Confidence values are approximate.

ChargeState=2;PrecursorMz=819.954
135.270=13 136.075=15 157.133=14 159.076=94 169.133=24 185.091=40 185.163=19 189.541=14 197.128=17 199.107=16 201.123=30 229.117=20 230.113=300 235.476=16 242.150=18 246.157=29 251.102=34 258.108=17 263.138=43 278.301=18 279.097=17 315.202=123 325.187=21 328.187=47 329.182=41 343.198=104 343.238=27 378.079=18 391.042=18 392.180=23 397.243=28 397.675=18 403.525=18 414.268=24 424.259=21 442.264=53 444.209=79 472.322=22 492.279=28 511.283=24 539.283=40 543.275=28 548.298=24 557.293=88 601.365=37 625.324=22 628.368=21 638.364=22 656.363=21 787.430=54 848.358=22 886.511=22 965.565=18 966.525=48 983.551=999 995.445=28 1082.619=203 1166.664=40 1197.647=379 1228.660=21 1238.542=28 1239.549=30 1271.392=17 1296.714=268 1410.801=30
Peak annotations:
246.16	y2
472.32	y4
601.37	y5
787.43	y7
983.55	y9
492.28	y9²⁺
1082.62	y10
1197.65	y11
1296.71	y12
159.08	b2
230.11	b3
343.20	b4
442.26	b5
557.29	b6
656.36	b7
966.53	y9-NH3
325.19	b4-H2O
424.26	b5-H2O
539.28	b6-H2O
315.20	a4
414.27	a5
628.37	a7
169.13	VP-CO internal
197.13	VP internal
242.15	GAI internal
328.19	IVD internal
Best hit: TGAIVDVPVGEELLGR[+14.0157] (prob. 85%); other (prob. 15%)
Mods: methylation on R16; Chemical formula: C72H123N19O24; Explained intensity: 76%; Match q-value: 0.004; Protein: ATP synthase F(1) complex subunit alpha, mitochondrial (ATP5F1A, P25705); Residues: 134-149; Measured neutral mass: 1637.893 Da; Residues the ladder does not order: T1-G2, P8-V9, G10-E11, G15-R16

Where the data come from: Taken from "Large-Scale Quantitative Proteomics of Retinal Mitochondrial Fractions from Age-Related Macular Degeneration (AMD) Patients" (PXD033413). Material from Homo sapiens was analysed. Recorded for this sample: material: retinal pigment epithelium, organelle-enriched fraction; clinical group: no AMD (Minnesota Grading System stage 1). The digest was prepared with trypsin. Source instrument: Orbitrap Fusion Lumos.